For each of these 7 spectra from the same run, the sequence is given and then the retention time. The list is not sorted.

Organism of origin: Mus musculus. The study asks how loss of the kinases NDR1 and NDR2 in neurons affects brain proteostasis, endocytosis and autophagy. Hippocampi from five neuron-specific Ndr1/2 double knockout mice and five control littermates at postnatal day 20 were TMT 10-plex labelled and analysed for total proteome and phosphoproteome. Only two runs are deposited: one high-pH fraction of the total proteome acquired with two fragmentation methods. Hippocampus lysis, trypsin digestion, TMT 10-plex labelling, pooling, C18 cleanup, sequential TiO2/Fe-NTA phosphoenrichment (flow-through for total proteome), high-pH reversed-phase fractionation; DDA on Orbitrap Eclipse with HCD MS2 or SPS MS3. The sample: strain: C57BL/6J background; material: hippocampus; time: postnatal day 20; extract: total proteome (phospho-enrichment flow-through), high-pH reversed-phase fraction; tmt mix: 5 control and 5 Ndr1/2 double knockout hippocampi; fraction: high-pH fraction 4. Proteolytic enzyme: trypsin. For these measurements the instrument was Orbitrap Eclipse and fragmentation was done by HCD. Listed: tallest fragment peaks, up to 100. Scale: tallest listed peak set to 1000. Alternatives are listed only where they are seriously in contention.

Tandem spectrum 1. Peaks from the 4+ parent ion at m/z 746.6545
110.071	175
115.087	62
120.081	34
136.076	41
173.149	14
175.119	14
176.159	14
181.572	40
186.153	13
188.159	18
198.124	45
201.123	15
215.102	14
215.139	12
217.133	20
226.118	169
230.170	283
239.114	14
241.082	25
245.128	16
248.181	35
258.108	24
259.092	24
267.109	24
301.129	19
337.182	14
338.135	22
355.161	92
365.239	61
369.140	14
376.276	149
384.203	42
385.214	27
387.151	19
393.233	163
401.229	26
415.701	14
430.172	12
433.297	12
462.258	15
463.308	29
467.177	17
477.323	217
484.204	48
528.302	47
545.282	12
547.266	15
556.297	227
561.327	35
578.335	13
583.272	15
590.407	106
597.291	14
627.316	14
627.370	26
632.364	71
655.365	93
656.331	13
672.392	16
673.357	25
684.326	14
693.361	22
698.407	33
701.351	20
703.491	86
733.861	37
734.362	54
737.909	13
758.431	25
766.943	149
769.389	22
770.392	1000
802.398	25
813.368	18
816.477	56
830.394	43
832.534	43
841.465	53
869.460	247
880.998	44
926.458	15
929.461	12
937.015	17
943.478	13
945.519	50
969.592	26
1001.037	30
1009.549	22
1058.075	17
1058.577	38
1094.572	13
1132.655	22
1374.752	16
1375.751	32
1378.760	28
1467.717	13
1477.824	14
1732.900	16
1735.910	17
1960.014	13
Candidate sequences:
#1 (+229.16)-YYVDVPQEEVPFRYHELITK(+229.16), 0.99
Ion assignments:
m/z 770.392: b4+
m/z 230.170: cleaved tag
m/z 869.460: b5+
m/z 556.297: b2+
m/z 477.323: y2+
m/z 110.071: H immonium
m/z 226.118: internal PQ
m/z 393.233: b1+
m/z 766.943: y10++
m/z 376.276: y1+
m/z 590.407: y3+
m/z 655.365: b3+
m/z 355.161: internal PQE
m/z 703.491: y4+
m/z 365.239: a1+
m/z 816.477: y11++
m/z 841.465: a5+
m/z 945.519: y13++
m/z 484.204: internal PQEE
m/z 528.302: a2+
m/z 198.124: internal PQ-CO
m/z 880.998: y12++
m/z 832.534: y5+
m/z 830.394: internal PFRYHE
m/z 136.076: Y immonium
m/z 1058.577: y15++ M+1
m/z 120.081: F immonium
m/z 1001.037: y14-NH3++
m/z 401.229: internal PFR
m/z 627.370: a3+
m/z 969.592: y6+
m/z 241.082: internal EE-H2O
m/z 758.431: y10-NH3++
m/z 259.092: internal EE
m/z 267.109: internal HE
m/z 258.108: internal QE
m/z 1009.549: y14++
m/z 1132.655: y7+
m/z 701.351: internal PFRYH
m/z 217.133: internal PF-CO
m/z 387.151: internal QEE
m/z 301.129: internal YH
m/z 937.015: y13-NH3++
m/z 1058.075: y15++
m/z 245.128: internal PF
m/z 583.272: internal PQEEV
m/z 215.102: internal VD
m/z 369.140: internal QEE-H2O
m/z 239.114: internal HE-CO
m/z 1094.572: b7+
m/z 215.139: internal IT
m/z 430.172: internal YHE
Eluted at 108.4 min

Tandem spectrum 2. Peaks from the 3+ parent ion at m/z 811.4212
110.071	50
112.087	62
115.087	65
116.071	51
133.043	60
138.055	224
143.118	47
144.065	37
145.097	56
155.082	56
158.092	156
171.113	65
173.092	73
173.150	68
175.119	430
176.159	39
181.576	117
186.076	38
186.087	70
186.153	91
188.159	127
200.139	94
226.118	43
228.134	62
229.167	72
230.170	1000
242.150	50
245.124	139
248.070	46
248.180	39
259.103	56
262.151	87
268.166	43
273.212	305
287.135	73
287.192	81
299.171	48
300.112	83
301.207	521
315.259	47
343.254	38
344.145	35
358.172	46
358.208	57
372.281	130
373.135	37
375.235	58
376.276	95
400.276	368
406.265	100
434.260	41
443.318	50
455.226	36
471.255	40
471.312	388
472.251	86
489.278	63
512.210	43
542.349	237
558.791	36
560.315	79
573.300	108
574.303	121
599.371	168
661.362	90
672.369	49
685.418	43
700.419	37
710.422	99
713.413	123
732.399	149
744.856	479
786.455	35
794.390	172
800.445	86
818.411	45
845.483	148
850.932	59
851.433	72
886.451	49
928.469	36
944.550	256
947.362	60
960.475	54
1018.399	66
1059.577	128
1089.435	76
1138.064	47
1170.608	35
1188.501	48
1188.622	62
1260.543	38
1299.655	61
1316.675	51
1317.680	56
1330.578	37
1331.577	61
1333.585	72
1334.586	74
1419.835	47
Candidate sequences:
#1 (+229.16)-AVAAGNSC(+57.02)RQEDVIATANLSR, 0.99
Ion assignments:
m/z 230.170: cleaved tag
m/z 301.207: b1+
m/z 744.856: b12++
m/z 175.119: y1+
m/z 471.312: b3+
m/z 400.276: b2+
m/z 273.212: a1+
m/z 944.550: y9+
m/z 542.349: b4+
m/z 794.390: b13++
m/z 599.371: b5+
m/z 158.092: y1-NH3+
m/z 732.399: y7+
m/z 845.483: y8+
m/z 245.124: y2-NH3+
m/z 372.281: a2+
m/z 1059.577: y10+
m/z 713.413: b6+
m/z 200.139: internal NL-CO
m/z 661.362: y6+
m/z 262.151: y2+
m/z 472.251: y4-NH3+
m/z 800.445: b7+
m/z 560.315: y5+
m/z 173.092: internal AT
m/z 287.135: internal TAN
m/z 851.433: b14++ M+1
m/z 186.087: internal AN
m/z 171.113: internal VA
m/z 489.278: y4+
m/z 1188.622: y11+
m/z 112.087: R-NH3 immonium
m/z 228.134: internal NL
m/z 1299.655: y12-NH3+
m/z 133.043: C(cam) immonium
m/z 850.932: b14++
m/z 375.235: y3+
m/z 358.208: y3-NH3+
m/z 145.097: internal AT-CO
m/z 1317.680: y12+ M+1
m/z 259.103: internal GNS
m/z 155.082: internal AT-H2O
m/z 960.475: b8+
m/z 1316.675: y12+
m/z 242.150: internal VAA
m/z 443.318: a3+
m/z 886.451: b15++
m/z 299.171: internal ANL
m/z 143.118: internal VA-CO
m/z 248.070: internal SC(+57.02)
m/z 358.172: internal ATAN
m/z 685.418: a6+
m/z 373.135: internal QED
m/z 928.469: b16-NH3++
m/z 558.791: b9++
m/z 1170.608: y11-H2O+
m/z 344.145: internal EDV
Eluted at 59.0 min

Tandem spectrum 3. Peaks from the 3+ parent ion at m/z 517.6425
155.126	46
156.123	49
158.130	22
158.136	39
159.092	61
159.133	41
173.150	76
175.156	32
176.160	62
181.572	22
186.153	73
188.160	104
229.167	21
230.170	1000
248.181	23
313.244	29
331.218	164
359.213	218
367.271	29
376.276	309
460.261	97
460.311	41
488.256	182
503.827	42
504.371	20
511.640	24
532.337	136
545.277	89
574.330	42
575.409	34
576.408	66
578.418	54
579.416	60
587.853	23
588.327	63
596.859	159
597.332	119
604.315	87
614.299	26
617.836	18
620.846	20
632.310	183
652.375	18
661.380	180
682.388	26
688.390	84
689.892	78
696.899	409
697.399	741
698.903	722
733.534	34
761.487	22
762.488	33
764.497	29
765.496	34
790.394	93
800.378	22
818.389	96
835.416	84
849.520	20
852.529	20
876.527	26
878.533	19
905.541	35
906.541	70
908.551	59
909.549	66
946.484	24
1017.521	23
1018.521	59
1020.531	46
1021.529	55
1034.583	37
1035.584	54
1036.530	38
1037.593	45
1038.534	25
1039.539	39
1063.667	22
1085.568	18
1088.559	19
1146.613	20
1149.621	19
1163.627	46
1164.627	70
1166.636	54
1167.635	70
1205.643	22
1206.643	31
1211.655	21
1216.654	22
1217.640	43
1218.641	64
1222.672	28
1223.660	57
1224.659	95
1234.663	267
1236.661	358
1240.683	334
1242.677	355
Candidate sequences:
#1 (+229.16)-EEGSWK(+229.16)K(+229.16), 0.99
Ion assignments:
m/z 230.170: cleaved tag
m/z 376.276: y1+
m/z 359.213: b1+
m/z 632.310: b4+
m/z 488.256: b2+
m/z 331.218: a1+
m/z 596.859: y6++
m/z 532.337: y5++
m/z 460.261: a2+
m/z 818.389: b5+
m/z 790.394: a5+
m/z 545.277: b3+
m/z 604.315: a4+
m/z 588.327: b6++
m/z 159.092: W immonium
m/z 503.827: y4++
m/z 460.311: y3++
m/z 733.534: y2+
m/z 367.271: y2++
m/z 614.299: b4-H2O+
m/z 511.640: precursor-H2O+++
m/z 587.853: y6-H2O++
m/z 1063.667: y5+
m/z 800.378: b5-H2O+
Eluted at 41.7 min

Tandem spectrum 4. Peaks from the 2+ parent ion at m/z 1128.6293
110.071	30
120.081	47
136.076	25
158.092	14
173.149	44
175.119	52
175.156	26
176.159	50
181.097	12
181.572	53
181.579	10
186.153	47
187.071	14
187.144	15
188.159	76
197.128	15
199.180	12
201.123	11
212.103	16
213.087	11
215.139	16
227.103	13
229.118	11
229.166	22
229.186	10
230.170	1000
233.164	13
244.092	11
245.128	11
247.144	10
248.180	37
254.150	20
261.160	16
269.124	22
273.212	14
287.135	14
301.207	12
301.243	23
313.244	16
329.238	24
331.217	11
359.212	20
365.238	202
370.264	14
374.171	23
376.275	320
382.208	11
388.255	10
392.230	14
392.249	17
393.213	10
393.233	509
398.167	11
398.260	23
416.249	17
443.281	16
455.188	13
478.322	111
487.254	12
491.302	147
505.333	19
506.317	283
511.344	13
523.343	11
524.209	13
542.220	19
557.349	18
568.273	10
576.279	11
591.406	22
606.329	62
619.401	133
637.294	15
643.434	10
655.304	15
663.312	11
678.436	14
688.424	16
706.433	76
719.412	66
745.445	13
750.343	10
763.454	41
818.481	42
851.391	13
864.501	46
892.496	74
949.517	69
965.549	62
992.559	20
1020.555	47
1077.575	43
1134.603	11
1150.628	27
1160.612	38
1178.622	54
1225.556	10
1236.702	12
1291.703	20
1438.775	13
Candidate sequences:
#1 (+229.16)-YILSGEGAGTIFVIDDK(+229.16), 0.99
Ion assignments:
m/z 230.170: cleaved tag
m/z 393.233: b1+
m/z 376.275: y1+
m/z 506.317: b2+
m/z 365.238: a1+
m/z 491.302: y2+
m/z 619.401: b3+
m/z 478.322: a2+
m/z 706.433: b4+
m/z 892.496: b6+
m/z 949.517: b7+
m/z 719.412: y4+
m/z 965.549: y6+
m/z 606.329: y3+
m/z 1178.622: b10+
m/z 120.081: F immonium
m/z 1020.555: b8+
m/z 864.501: a6+
m/z 1077.575: b9+
m/z 818.481: y5+
m/z 763.454: b5+
m/z 1160.612: b10-H2O+
m/z 1150.628: a10+
m/z 136.076: Y immonium
m/z 591.406: a3+
m/z 992.559: a8+
m/z 1291.703: b11+
m/z 261.160: internal IF
m/z 215.139: internal TI
m/z 688.424: b4-H2O+
m/z 197.128: internal TI-H2O
m/z 187.144: internal TI-CO
m/z 187.071: internal GE
m/z 287.135: internal GAGT
m/z 678.436: a4+
m/z 745.445: b5-H2O+
m/z 233.164: internal IF-CO
m/z 1438.775: b12+
m/z 1236.702: y9+
m/z 229.118: internal ID
m/z 244.092: internal GEG
m/z 201.123: internal LS
m/z 247.144: internal FV
Eluted at 139.6 min

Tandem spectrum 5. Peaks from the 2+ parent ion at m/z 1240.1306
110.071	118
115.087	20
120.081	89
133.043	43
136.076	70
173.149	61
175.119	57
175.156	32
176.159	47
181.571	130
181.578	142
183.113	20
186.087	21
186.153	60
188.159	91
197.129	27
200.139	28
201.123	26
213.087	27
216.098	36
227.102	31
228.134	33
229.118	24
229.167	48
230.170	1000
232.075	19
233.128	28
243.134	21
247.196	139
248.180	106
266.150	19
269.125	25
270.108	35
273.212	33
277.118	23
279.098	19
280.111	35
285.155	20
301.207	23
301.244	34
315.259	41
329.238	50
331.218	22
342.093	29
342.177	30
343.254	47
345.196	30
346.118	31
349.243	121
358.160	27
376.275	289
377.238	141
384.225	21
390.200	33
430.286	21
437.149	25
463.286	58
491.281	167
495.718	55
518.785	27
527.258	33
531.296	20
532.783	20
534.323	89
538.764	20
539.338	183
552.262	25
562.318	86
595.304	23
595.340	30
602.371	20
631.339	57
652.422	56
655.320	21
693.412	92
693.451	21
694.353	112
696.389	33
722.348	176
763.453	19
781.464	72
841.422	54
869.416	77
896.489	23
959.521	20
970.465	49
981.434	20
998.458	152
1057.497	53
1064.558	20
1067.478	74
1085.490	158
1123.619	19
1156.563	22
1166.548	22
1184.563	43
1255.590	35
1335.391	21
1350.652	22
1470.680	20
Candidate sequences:
#1 (+229.16)-FNAC(+57.02)FESVATNIDEIYK(+229.16), 0.99
Ion assignments:
m/z 230.170: cleaved tag
m/z 376.275: y1+
m/z 539.338: y2+
m/z 722.348: b4+
m/z 491.281: b2+
m/z 1085.490: b7+
m/z 998.458: b6+
m/z 377.238: b1+
m/z 349.243: a1+
m/z 694.353: a4+
m/z 120.081: F immonium
m/z 534.323: a3+
m/z 562.318: b3+
m/z 869.416: b5+
m/z 1067.478: b7-H2O+
m/z 781.464: y4+
m/z 136.076: Y immonium
m/z 463.286: a2+
m/z 652.422: y3+
m/z 841.422: a5+
m/z 1057.497: a7+
m/z 970.465: a6+
m/z 1184.563: b8+
m/z 133.043: C(cam) immonium
m/z 1255.590: b9+
m/z 346.118: internal NAC(+57.02)
m/z 358.160: internal IDE
m/z 437.149: internal C(+57.02)FE
m/z 896.489: y5+
m/z 1156.563: a8+
m/z 1166.548: b8-H2O+
m/z 1470.680: b11+
m/z 981.434: b6-NH3+
m/z 763.453: y4-H2O+
m/z 1123.619: y7+
Eluted at 142.4 min

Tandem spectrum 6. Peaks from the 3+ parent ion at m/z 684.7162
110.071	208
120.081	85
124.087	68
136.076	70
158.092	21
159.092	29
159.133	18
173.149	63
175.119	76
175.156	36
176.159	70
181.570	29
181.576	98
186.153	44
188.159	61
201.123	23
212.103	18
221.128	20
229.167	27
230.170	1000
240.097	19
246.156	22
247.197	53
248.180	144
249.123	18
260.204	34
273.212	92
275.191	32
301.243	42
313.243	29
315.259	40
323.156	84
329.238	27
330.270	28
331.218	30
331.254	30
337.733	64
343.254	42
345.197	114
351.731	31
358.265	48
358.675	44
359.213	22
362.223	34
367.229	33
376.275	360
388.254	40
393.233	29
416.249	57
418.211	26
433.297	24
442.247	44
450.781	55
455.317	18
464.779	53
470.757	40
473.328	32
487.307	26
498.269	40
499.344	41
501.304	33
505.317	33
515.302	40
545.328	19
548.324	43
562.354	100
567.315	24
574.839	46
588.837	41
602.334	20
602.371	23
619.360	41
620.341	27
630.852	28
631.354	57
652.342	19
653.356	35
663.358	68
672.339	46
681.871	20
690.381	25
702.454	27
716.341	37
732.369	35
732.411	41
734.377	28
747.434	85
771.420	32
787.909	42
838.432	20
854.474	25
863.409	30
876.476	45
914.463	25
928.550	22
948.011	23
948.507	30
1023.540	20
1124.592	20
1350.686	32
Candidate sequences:
#1 (+229.16)-DK(+229.16)PETFEGQWK(+229.16), 0.99
Ion assignments:
m/z 230.170: cleaved tag
m/z 376.275: y1+
m/z 345.197: b1+
m/z 562.354: y2+
m/z 747.434: y4+
m/z 120.081: F immonium
m/z 464.779: b4++
m/z 358.265: y1-H2O+
m/z 876.476: y5+
m/z 588.837: b6++
m/z 515.302: b5++
m/z 653.356: b7++
m/z 1350.686: y9+
m/z 351.731: b2++
m/z 159.092: W immonium
m/z 702.454: b2+
m/z 854.474: y10++
m/z 928.550: b4+
m/z 1023.540: y6+
m/z 1124.592: y7+
m/z 681.871: b8++
m/z 545.328: y2-NH3+
Eluted at 72.6 min

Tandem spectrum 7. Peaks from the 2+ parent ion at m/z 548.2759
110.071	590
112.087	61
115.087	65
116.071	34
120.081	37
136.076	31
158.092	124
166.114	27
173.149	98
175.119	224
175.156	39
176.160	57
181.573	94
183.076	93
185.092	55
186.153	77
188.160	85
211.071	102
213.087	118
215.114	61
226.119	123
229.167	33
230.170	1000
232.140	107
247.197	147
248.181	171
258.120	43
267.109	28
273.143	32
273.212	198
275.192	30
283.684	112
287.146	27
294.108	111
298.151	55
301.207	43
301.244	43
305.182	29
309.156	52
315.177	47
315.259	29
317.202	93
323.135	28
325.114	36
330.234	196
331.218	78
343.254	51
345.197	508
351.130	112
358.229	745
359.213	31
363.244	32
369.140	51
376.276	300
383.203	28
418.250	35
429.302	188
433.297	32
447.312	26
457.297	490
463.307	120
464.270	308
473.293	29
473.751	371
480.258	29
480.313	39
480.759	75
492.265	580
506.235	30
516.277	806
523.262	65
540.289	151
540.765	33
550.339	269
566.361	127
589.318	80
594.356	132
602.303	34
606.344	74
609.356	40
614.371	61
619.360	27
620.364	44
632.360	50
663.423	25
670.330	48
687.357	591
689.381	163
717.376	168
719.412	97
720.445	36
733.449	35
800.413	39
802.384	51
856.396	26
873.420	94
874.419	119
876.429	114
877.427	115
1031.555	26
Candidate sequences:
#1 (+229.16)-DFPQM(+15.99)GR, 0.98
Ion assignments:
m/z 230.170: cleaved tag
m/z 516.277: precursor-CH4SO++
m/z 687.357: y6-CH4SO+
m/z 492.265: b2+
m/z 345.197: b1+
m/z 464.270: a2+
m/z 175.119: y1+
m/z 717.376: b4+
m/z 689.381: a4+
m/z 540.289: y5-CH4SO+
m/z 158.092: y1-NH3+
m/z 232.140: y2+
m/z 317.202: a1+
m/z 589.318: b3+
m/z 215.114: y2-NH3+
m/z 112.087: R-NH3 immonium
m/z 315.177: y3-CH4SO+
m/z 800.413: b5-CH4SO+
m/z 120.081: F immonium
Eluted at 34.8 min